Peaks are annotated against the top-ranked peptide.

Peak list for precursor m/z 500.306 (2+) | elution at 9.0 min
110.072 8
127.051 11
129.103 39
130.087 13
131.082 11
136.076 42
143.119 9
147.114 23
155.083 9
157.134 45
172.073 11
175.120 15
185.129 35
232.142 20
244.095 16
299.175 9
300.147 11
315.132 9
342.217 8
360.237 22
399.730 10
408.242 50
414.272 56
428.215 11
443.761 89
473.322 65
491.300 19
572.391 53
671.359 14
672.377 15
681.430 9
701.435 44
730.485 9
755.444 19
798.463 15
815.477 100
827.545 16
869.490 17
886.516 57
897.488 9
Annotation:
175.120 → y1
232.142 → y2
360.237 → y3
473.322 → y4
572.391 → y5
701.435 → y6
815.477 → y7
408.242 → y7++
886.516 → y8
443.761 → y8++
185.129 → b2
299.175 → b3
428.215 → b4
342.217 → y6-H2O++
399.730 → y7-NH3++
869.490 → y8-NH3
157.134 → a2
491.300 → p-H2O++
244.095 → int. NE
315.132 → int. ANE
Matches:
* IANEVLKGR, probability 99%
Molecular formula: C43H78N14O13
Bond coverage: 8 of 8
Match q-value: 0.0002
Order not shown by the fragments: none

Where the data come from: Source species: Acididesulfobacillus acetoxydans. Conditions of this sample: strain: DSM 29876; material: cells; medium: anoxic basal medium with glycerol and yeast extract; time: mid-exponential phase; treatment: sulfate as electron acceptor (20 mM sulfate). Proteins were subjected to digestion with trypsin. Mass spectrometer: Orbitrap Exploris 480. Fragmentation method: HCD.